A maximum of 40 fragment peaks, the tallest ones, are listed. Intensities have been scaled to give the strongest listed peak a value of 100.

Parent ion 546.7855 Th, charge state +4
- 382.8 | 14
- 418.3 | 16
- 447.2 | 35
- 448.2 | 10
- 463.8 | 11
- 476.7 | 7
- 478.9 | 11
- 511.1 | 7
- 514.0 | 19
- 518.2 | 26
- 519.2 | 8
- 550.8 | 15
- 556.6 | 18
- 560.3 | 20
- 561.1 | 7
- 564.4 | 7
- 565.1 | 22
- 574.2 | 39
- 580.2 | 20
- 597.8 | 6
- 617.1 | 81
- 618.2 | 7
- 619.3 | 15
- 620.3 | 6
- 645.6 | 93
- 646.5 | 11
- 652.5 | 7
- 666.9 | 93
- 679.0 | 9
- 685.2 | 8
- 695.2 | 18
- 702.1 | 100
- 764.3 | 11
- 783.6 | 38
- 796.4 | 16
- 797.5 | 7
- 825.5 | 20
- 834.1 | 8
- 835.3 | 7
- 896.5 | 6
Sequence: WGYSRRVVDLVAYTAAKDN
ID confidence: 99%
Alternatives: nothing close
Matched intensity: 46% | Protein match: Glyceraldehyde-3-phosphate dehydrogenase 1 (tdh1, P78958) | Location: 318-336
Annotated peaks:
y4 447.2
y5 518.2
y6 619.3
y9^2 476.7
y15^3 564.4
b9^2 560.3
b10^2 617.1
b12^2 702.1
b13^2 783.6
b14^2 834.1
b14^3 556.6
b15^3 580.2
y7-H2O 764.3
y4 iso1 448.2
y5 iso1 519.2
y6 iso1 620.3

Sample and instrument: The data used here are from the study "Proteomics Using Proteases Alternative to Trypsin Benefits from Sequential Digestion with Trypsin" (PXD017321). The biological source of the sample is Schizosaccharomyces pombe OY26. The sample: strain: oy26; material: whole cell lysate; extract: in-gel digest with GluC. Proteolysis: Glu-C. Acquisition: CID on LTQ Orbitrap Elite. MS2 resolution: low (0.5 m/z tolerance).